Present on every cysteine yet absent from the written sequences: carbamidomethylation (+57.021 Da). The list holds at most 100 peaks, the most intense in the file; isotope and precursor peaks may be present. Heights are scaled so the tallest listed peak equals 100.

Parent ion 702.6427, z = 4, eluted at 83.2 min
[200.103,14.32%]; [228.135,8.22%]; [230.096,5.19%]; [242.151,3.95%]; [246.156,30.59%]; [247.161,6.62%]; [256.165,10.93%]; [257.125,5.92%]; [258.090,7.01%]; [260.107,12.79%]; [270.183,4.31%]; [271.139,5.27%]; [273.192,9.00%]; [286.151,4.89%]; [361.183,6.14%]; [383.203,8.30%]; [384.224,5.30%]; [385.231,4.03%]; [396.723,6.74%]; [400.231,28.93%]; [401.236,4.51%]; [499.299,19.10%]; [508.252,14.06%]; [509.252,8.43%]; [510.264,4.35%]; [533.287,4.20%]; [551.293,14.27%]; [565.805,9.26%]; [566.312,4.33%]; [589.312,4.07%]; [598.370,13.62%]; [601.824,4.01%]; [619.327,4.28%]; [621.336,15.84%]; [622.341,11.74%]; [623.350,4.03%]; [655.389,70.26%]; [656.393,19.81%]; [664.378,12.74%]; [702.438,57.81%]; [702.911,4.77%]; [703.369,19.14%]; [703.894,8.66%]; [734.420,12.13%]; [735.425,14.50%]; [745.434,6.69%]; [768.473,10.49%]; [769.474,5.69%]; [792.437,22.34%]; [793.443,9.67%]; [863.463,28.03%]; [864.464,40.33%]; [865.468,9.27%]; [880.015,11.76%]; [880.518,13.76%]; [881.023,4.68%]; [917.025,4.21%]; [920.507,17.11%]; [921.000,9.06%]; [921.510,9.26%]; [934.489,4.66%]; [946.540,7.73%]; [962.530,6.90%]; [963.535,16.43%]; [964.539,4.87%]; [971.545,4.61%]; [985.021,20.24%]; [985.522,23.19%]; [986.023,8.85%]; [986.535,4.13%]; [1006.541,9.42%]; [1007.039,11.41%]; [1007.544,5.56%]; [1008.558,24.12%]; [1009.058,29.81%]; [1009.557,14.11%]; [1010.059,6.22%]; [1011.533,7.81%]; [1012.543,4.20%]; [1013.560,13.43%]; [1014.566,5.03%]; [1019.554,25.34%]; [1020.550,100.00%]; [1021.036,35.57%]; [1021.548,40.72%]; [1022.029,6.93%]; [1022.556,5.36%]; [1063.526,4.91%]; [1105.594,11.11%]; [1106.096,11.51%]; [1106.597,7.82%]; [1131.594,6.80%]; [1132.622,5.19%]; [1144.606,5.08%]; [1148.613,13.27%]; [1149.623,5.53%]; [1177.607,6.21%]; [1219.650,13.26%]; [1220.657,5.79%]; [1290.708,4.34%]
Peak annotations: 400.231 y3+, 499.299 y4+, 598.370 y5+, 655.389 y6+, 768.473 y7+, 880.015 y16++, 1008.558 y18++, 286.151 b2+, 383.203 b3+, 551.293 b5+, 664.378 b6+, 792.437 b7+, 396.723 b7++, 920.507 b16++, 985.021 b17++, 1105.594 b20++, 533.287 b5-H2O+, 1011.533 b18-H2O++, 230.096 int(PC-CO), 242.151 int(LQ), 258.090 int(PC), 270.183 int(IGV), 401.236 y3+ M+1, 656.393 y6+ M+1, 769.474 y7+ M+1, 793.443 b7+ M+1, 880.518 y16++ M+1, 881.023 y16++ M+2, 985.522 b17++ M+1, 986.023 b17++ M+2, 1009.058 y18++ M+1, 1009.557 y18++ M+2, 1010.059 y18++ M+3, 1106.096 b20++ M+1, 1106.597 b20++ M+2
Likeliest peptide: ERPPALQPCPLRPLVDEAIGVVPQR (prob. 0.99)
Modified residues: only the fixed ones | Formula: C124H207N37O35S | Calculated mass: 2806.5276 Da | Precursor error: +5.0 ppm | Explained intensity: 38% | Cleavages seen: 13 of 24 | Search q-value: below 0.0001 | From protein: histidine kinase (MXAN_0459, Q1DF44)
Likely interfering peptide: LAAQGVELLFDAR (2+, m/z 701.89): 246.156 y2+, 256.165 b3+, 361.183 y3+, 384.224 b4+, 508.252 y4+, 621.336 y5+, 734.420 y6+, 863.463 y7+, 962.530 y8+, 1019.554 y9+

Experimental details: Taxon: Myxococcus xanthus DK 1622. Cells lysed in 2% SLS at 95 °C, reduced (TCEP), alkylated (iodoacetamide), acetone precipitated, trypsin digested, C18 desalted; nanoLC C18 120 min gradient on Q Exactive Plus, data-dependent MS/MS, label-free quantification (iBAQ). Experimental condition: strain: DK1622 derivative. The digest was prepared with trypsin.